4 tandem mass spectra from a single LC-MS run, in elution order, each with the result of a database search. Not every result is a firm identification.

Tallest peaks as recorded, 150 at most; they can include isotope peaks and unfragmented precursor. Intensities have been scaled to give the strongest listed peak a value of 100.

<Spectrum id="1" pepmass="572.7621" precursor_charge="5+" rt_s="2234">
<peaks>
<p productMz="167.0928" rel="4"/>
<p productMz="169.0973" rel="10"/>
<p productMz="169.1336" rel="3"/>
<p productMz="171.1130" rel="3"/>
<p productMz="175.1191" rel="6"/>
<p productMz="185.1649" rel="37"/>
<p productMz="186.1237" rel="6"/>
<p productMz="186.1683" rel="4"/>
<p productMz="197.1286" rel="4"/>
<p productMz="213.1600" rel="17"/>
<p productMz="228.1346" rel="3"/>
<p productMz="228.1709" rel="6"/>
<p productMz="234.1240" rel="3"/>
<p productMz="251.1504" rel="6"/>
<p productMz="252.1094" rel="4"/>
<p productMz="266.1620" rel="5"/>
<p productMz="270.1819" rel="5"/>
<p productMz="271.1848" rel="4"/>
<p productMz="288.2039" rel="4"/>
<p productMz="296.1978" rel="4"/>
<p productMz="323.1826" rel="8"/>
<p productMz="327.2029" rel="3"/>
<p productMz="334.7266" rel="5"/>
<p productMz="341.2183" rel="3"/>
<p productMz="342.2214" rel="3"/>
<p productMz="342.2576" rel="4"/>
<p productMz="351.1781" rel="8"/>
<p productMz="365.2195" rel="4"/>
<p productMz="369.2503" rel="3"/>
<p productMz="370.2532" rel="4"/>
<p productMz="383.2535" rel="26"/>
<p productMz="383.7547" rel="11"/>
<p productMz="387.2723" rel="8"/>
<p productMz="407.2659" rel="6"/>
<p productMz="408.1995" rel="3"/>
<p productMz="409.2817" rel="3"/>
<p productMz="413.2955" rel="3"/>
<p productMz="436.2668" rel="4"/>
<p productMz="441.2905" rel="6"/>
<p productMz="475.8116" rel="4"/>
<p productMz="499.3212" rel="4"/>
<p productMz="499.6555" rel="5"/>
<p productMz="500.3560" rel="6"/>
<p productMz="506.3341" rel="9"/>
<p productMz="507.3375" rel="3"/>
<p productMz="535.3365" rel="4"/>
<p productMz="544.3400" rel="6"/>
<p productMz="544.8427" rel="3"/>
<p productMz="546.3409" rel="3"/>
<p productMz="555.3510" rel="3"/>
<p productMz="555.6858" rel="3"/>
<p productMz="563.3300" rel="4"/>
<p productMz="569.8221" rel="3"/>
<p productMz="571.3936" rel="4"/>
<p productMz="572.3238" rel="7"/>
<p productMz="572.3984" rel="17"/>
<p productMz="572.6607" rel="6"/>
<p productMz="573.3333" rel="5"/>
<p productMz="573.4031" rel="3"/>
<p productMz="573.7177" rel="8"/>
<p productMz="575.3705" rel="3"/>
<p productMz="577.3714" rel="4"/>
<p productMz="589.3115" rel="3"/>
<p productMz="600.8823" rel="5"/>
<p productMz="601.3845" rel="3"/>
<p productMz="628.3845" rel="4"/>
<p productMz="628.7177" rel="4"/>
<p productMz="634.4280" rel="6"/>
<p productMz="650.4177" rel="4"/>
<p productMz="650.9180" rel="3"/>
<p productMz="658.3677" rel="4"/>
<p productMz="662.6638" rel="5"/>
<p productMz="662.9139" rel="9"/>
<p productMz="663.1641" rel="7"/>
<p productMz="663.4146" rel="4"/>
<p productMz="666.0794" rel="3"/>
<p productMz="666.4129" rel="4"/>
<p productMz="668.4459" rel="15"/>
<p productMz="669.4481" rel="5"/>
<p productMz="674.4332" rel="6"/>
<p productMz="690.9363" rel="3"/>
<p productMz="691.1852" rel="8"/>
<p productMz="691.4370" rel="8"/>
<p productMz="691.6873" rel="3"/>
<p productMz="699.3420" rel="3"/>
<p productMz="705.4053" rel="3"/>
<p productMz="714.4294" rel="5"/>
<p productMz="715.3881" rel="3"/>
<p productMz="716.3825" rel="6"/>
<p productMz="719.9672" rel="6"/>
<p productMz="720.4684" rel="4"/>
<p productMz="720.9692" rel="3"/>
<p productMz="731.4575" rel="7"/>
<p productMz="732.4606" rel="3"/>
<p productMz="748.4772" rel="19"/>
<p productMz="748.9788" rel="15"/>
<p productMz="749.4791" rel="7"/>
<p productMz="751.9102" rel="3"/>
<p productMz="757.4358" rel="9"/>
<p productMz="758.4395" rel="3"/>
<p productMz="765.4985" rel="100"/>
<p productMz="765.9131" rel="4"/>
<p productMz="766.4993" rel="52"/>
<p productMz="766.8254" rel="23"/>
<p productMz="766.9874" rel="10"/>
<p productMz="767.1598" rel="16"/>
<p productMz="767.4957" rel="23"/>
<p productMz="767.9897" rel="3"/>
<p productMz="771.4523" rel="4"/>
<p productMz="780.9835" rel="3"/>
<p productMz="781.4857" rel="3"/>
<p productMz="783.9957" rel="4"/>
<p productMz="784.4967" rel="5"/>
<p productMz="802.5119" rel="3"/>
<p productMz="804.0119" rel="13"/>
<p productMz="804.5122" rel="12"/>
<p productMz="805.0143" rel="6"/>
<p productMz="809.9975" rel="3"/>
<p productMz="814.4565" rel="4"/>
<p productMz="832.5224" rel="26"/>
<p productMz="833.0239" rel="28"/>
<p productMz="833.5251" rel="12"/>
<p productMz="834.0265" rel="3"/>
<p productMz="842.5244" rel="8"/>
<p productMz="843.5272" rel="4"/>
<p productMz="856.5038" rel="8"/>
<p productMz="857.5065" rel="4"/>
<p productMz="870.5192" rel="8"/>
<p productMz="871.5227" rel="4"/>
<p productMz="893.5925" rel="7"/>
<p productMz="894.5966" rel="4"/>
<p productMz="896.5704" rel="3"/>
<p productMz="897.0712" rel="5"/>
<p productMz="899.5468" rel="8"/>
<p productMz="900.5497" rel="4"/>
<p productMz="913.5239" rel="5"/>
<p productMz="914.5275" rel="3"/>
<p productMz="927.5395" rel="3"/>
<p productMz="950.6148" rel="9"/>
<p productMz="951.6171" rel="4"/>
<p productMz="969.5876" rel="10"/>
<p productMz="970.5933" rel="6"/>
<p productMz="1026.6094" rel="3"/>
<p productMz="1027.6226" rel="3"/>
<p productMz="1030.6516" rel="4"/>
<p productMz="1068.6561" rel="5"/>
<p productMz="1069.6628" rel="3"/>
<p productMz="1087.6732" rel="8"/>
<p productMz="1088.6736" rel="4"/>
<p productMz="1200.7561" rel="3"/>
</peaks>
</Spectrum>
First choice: VLVNHPPLVVKPAPVVLHK(cam)PPAIVLR, 75%; or VLVNHPPLVVKPAPVVLH(cam)KPPAIVLR, 15%
Matched peaks for the first candidate: y1 175.12; y2 288.20; y3 387.27; y4 500.36; y6 668.45; y6++ 334.73; y7 765.50; y7++ 383.25; y8 950.61; y8++ 475.81; y9 1087.67; y9++ 544.34; y10 1200.76; y10++ 600.88; y11++ 650.42; y13++ 748.48; y13+++ 499.32; y14++ 784.00; y15++ 832.52; y15+++ 555.35; y16++ 896.57; b2 213.16; b5 563.33; b7 757.44; b8 870.52; b9 969.59; b10 1068.66; b14++ 731.46; b15++ 780.98; y12-NH3++ 691.44; a2 185.16; a5 535.34; a8 842.52; internal-PA 169.10; internal-PV-CO 169.13; internal-PV 197.13; internal-VK 228.17; internal-LH 251.15; internal-NH 252.11; internal-PVV 296.20; internal-HK(cam) 323.18; internal-LVN 327.20; internal-VNH 351.18; internal-PAPV 365.22; internal-PPLV 407.27; internal-PLVV 409.28; internal-LHK(cam) 436.27; internal-PPLVV 506.33; internal-PVVLH 546.34; internal-PAPVVL 577.37; internal-PPLVVK 634.43; a2 M+1 186.17; y7++ M+1 383.75; y13+++ M+1 499.66; internal-PPLVV M+1 507.34; y9++ M+1 544.84; y15+++ M+1 555.69; y10++ M+1 601.38; y11++ M+1 650.92; y6 M+1 669.45; y13++ M+1 748.98; y13++ M+2 749.48; b7 M+1 758.44; y7 M+1 766.50; b15++ M+1 781.49; y14++ M+1 784.50; y15++ M+1 833.02; y15++ M+2 833.53; y15++ M+3 834.03; a8 M+1 843.53; b8 M+1 871.52; y16++ M+1 897.07; y8 M+1 951.62; b9 M+1 970.59; b10 M+1 1069.66; y9 M+1 1088.67

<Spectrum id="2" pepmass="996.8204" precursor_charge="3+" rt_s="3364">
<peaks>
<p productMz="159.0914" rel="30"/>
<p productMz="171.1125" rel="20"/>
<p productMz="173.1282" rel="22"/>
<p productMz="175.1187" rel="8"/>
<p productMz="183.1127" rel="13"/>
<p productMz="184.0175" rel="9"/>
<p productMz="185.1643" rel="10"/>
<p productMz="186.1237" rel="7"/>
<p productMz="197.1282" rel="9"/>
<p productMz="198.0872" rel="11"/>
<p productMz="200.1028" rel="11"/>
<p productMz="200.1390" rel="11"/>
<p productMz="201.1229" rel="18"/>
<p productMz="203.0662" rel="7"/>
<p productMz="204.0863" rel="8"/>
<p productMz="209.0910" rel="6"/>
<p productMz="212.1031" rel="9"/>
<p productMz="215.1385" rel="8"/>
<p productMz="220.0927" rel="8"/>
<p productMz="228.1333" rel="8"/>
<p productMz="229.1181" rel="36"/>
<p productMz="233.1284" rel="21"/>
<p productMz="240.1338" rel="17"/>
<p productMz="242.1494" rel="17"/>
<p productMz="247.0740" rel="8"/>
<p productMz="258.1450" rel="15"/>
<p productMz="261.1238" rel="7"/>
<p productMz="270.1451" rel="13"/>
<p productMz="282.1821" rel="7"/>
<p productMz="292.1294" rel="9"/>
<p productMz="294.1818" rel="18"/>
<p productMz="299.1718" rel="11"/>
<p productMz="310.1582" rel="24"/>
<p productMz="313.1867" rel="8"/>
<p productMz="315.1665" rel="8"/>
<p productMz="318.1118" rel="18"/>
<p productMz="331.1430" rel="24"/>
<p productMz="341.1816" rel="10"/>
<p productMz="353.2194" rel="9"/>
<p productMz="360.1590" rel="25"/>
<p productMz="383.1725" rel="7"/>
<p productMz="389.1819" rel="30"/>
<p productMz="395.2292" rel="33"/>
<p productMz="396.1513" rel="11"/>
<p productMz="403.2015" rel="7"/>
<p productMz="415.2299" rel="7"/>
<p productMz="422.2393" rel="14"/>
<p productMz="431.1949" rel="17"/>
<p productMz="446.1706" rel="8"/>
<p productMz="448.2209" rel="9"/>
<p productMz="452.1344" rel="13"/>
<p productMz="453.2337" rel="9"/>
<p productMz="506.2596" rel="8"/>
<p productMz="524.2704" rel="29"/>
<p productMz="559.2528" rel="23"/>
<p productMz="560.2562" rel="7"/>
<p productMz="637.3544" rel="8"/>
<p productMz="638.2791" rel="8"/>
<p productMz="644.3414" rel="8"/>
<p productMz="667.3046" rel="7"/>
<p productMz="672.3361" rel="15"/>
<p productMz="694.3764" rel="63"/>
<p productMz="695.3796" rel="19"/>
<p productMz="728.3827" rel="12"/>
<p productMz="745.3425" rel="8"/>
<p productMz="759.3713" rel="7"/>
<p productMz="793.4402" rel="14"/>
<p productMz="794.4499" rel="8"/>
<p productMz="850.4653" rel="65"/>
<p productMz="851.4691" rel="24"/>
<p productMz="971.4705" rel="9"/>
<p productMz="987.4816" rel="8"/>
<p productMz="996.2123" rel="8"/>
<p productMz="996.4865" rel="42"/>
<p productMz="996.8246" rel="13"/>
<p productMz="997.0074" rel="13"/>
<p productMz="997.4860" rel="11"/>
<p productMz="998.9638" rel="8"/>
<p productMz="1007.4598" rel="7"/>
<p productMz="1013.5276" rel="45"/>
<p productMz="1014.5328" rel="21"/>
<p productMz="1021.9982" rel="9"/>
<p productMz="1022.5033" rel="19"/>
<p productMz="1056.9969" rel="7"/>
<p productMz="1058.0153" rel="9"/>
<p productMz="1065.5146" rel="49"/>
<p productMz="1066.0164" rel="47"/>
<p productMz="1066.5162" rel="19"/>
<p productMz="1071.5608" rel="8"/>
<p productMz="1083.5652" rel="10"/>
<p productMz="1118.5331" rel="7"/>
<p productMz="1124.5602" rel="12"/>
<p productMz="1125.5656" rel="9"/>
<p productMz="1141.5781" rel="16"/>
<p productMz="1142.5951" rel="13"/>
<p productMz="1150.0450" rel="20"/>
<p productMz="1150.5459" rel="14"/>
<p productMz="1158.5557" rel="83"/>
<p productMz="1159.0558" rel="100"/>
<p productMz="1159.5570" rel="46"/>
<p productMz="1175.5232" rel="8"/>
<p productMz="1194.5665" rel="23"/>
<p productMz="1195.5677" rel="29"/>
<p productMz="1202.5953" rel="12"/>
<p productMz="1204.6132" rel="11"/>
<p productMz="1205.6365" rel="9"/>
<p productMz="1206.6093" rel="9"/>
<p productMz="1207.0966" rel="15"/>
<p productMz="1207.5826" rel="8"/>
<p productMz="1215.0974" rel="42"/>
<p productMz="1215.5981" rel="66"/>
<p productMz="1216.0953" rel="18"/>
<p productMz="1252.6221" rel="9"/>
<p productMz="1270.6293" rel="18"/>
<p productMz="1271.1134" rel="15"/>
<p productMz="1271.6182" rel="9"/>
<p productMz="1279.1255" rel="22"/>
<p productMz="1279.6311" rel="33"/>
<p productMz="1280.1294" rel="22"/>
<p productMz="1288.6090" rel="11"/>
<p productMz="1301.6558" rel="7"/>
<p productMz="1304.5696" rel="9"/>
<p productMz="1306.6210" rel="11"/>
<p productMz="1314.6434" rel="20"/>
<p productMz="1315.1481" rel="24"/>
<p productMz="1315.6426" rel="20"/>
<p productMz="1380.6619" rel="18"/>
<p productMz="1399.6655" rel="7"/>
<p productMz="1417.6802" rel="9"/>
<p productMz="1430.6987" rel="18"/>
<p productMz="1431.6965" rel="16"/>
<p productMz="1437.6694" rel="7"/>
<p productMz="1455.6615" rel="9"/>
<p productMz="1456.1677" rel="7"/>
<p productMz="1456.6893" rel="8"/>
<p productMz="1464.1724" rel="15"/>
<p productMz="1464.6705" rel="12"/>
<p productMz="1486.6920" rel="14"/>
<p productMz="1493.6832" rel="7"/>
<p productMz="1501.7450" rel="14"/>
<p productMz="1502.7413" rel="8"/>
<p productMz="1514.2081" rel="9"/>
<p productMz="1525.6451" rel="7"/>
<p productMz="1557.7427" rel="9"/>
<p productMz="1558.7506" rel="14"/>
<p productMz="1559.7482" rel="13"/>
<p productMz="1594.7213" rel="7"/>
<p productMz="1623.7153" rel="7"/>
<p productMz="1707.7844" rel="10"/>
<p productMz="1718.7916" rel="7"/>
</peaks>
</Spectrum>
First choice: LDMAQLWSTRVEAGC(cam)QQYGVGLETFK via the M+1 peak, 99%
Order not shown by the fragments: F25-K26
Matched peaks: y2 294.18; y3 395.23; y4 524.27; y5 637.35; y6 694.38; y7 793.44; y8 850.47; y9 1013.53; y10 1141.58; y13 1486.69; y14 1557.74; y17++ 971.47; y18++ 1022.00; y19++ 1065.51; y20++ 1158.56; y21++ 1215.10; y22++ 1279.13; y23++ 1314.64; y25++ 1437.67; b2 229.12; b3 360.16; b4 431.19; b5 559.25; b6 672.34; b10 1202.60; b11 1301.66; b12 1430.70; b13 1501.75; b14 1558.75; b15 1718.79; y4-H2O 506.26; y10-NH3 1124.56; y11-NH3 1252.62; y19-NH3++ 1057.00; y20-NH3++ 1150.05; a2 201.12; a4 403.20; a6 644.34; precursor+++ 996.49; internal-GL 171.11; internal-AQ 200.10; internal-QL 242.15; internal-DM 247.07; internal-QY 292.13; internal-AQL 313.19; internal-DMA 318.11; internal-MAQ 331.14; internal-DMAQ 446.17; internal-QYGV 448.22; immonium W 159.09; b5 M+1 560.26; y6 M+1 695.38; y7 M+1 794.45; y8 M+1 851.47; precursor+++ M+1 996.82; y9 M+1 1014.53; y18++ M+1 1022.50; y19++ M+1 1066.02; y19++ M+2 1066.52; y10-NH3 M+1 1125.57; y20-NH3++ M+1 1150.55; y20++ M+1 1159.06; y20++ M+2 1159.56; y21++ M+1 1215.60; y21++ M+2 1216.10; y22++ M+1 1279.63; y22++ M+2 1280.13; y23++ M+1 1315.15; y23++ M+2 1315.64; b12 M+1 1431.70; b13 M+1 1502.74; b14 M+1 1559.75

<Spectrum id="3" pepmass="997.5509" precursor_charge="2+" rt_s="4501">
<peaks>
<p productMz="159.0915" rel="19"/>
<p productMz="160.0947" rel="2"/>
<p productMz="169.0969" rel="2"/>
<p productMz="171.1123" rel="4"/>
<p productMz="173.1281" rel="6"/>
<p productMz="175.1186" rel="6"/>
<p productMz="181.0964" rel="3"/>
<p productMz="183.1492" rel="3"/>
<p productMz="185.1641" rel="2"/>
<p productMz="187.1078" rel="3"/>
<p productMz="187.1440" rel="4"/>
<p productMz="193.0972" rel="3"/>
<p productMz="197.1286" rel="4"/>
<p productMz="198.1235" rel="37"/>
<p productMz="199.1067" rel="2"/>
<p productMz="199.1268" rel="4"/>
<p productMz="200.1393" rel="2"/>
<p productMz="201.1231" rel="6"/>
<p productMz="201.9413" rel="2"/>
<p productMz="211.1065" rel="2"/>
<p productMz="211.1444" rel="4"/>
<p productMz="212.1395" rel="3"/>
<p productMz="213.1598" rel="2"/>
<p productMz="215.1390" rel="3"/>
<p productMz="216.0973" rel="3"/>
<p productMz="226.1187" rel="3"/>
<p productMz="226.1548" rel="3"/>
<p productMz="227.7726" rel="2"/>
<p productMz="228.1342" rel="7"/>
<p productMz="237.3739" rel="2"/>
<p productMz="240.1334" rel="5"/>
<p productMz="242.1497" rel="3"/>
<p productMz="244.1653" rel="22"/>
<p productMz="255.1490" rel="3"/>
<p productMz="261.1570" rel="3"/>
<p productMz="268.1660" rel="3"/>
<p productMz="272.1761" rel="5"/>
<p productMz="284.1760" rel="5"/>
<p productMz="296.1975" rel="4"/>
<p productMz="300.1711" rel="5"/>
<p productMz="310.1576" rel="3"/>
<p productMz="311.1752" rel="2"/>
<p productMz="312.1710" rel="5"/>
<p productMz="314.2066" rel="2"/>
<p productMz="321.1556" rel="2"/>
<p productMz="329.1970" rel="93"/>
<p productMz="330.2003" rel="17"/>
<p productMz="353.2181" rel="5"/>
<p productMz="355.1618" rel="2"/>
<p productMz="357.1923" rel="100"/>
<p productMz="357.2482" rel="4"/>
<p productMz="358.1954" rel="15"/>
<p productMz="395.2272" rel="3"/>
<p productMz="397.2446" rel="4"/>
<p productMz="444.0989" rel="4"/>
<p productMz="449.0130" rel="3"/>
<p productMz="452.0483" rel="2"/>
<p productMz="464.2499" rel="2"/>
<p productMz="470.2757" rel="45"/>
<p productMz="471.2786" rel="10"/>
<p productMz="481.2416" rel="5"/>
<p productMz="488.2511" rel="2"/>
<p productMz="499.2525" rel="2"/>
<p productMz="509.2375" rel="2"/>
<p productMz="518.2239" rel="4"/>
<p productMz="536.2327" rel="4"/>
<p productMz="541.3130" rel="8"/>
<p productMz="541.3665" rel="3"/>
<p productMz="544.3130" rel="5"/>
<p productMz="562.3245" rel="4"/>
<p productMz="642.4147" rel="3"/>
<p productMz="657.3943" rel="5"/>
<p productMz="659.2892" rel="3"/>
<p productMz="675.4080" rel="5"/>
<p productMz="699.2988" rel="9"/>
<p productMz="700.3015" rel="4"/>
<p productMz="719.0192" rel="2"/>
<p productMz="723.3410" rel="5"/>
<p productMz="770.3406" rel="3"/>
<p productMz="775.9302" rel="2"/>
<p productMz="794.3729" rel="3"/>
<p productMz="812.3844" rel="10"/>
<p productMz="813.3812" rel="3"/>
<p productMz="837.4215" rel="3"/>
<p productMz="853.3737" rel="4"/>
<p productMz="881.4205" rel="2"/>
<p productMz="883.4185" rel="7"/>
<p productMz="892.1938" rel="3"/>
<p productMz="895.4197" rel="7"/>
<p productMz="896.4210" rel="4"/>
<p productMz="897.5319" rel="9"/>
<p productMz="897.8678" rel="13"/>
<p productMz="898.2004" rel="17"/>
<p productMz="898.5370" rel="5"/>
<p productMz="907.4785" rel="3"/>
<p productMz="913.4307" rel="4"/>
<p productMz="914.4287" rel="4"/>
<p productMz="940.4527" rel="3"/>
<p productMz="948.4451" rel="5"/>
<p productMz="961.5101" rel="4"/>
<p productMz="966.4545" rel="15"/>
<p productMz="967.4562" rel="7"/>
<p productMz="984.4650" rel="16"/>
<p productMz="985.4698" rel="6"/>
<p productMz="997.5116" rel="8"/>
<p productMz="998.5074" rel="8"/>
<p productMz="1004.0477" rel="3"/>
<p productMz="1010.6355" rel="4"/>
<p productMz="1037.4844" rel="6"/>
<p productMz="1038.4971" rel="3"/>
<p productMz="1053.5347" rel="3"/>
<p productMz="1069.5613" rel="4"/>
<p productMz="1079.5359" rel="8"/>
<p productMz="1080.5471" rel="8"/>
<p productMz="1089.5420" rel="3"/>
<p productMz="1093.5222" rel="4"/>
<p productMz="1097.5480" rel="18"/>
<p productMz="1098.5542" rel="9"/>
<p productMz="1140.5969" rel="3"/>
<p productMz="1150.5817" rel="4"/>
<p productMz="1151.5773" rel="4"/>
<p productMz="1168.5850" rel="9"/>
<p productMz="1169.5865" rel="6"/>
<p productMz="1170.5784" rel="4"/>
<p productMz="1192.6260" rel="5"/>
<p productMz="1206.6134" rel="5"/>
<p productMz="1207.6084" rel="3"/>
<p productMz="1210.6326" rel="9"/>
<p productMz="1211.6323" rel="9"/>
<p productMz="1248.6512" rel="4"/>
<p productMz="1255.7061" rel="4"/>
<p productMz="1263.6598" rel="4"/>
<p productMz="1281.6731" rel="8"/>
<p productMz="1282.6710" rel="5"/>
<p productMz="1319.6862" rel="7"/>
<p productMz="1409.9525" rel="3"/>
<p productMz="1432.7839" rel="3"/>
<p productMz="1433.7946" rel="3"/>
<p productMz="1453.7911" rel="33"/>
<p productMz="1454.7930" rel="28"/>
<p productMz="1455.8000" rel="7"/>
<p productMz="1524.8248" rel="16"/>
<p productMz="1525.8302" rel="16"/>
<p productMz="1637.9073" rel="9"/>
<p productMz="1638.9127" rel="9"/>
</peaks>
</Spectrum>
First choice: (cam)-IWIAPTSSYYLTALIPK, 90%
Order not shown by the fragments: P5-L11, A13-L14, P16-K17
Matched peaks: y2 244.17; y3 357.25; y5 541.37; y6 642.41; y13 1453.79; y14 1524.82; y15 1637.91; b1 171.11; b2 357.19; b3 470.28; b4 541.31; y2-H2O 226.15; a2 329.20; internal-AP 169.10; internal-PT-H2O 181.10; internal-IP-CO 183.15; internal-LT-CO 187.14; internal-LT-H2O 197.13; internal-PT 199.11; internal-IP 211.14; internal-LT 215.14; internal-WI-CO 272.18; internal-WI 300.17; internal-PTSSY 536.23; internal-PTSSYY 699.30; immonium W 159.09; immonium W M+1 160.09; a2 M+1 330.20; b2 M+1 358.20; b3 M+1 471.28; internal-PTSSYY M+1 700.30; y13 M+1 1454.79; y13 M+2 1455.80; y14 M+1 1525.83; y15 M+1 1638.91

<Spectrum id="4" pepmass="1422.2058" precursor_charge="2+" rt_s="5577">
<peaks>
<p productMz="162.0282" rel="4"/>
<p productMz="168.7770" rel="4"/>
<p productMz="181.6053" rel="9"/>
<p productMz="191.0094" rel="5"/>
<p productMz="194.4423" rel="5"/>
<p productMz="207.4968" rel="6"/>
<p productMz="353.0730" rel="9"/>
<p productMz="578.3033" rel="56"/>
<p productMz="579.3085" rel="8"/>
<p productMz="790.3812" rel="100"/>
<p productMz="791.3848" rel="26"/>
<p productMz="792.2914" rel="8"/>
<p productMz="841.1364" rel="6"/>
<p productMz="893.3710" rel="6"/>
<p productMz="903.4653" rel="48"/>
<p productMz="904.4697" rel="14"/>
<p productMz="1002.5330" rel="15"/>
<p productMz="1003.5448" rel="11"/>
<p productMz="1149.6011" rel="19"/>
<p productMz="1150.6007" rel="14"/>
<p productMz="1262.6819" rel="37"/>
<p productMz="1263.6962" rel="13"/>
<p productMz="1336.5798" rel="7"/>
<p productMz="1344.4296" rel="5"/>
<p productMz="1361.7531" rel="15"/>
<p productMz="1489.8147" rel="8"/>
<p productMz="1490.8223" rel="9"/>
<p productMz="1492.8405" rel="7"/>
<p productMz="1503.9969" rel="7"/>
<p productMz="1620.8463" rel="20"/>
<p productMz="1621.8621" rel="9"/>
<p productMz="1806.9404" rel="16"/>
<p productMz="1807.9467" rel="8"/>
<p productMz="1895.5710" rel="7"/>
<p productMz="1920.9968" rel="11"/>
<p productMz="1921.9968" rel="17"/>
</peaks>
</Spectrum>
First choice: NLGNSC(cam)YINSVMQVLFVIPDFQQR via the M+1 peak, 90%
Order not shown by the fragments: N1-I8, S10-V11, P19-D20, F21-R24
Matched peaks: y4 578.30; y6 790.38; y7 903.47; y8 1002.53; y9 1149.60; y10 1262.68; y11 1361.75; y12 1489.81; y13 1620.85; y15 1806.94; y16 1921.00; b7-NH3 792.29; y4 M+1 579.31; y6 M+1 791.38; y7 M+1 904.47; y8 M+1 1003.54; y9 M+1 1150.60; y10 M+1 1263.70; y12 M+1 1490.82; y13 M+1 1621.86; y15 M+1 1807.95; y16 M+1 1922.00

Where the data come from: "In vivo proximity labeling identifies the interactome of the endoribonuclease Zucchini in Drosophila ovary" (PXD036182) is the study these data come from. The sample is from Drosophila melanogaster. The sample: material: ovary; genotype: transgenic Zucchini-TurboID; treatment: bait: Zucchini-TurboID; extract: streptavidin-enriched biotinylated peptides. Enzyme: trypsin. Setup: Orbitrap Eclipse, HCD.